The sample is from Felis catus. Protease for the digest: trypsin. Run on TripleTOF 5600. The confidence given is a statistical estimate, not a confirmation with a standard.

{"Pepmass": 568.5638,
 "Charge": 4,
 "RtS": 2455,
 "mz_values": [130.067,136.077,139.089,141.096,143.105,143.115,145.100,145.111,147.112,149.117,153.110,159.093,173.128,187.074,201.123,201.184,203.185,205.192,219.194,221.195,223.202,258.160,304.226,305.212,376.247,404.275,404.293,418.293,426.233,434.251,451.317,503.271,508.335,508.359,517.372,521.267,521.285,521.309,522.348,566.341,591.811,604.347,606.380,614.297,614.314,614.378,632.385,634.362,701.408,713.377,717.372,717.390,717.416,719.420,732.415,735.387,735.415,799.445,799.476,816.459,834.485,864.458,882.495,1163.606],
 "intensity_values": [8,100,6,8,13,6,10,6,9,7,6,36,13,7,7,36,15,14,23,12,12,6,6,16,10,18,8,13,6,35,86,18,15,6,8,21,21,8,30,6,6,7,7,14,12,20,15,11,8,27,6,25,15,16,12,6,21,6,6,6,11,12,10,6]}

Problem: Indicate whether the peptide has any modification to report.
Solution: Yes, namely an iTRAQ 8-plex tag on the N-terminus and an iTRAQ 8-plex tag on K15.

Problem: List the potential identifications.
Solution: [iTRAQ8plex]-ESITVYSLQFGGYAK[iTRAQ8plex]
Conf.: confident, 99%

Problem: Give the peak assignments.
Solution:
m/z 451.317: y1
m/z 522.348: y2
m/z 799.476: y5
m/z 434.251: b1
m/z 521.285: b2
m/z 634.362: b3
m/z 735.415: b4
m/z 834.485: b5
m/z 503.271: b2-H2O
m/z 717.416: b4-H2O
m/z 606.380: a3
m/z 136.077: imm(Y)
m/z 305.212: tag ion

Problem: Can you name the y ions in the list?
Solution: y1, y2 and y5.

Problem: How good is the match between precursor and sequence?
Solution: theoretical_mz=568.5675; error=-6.5 ppm.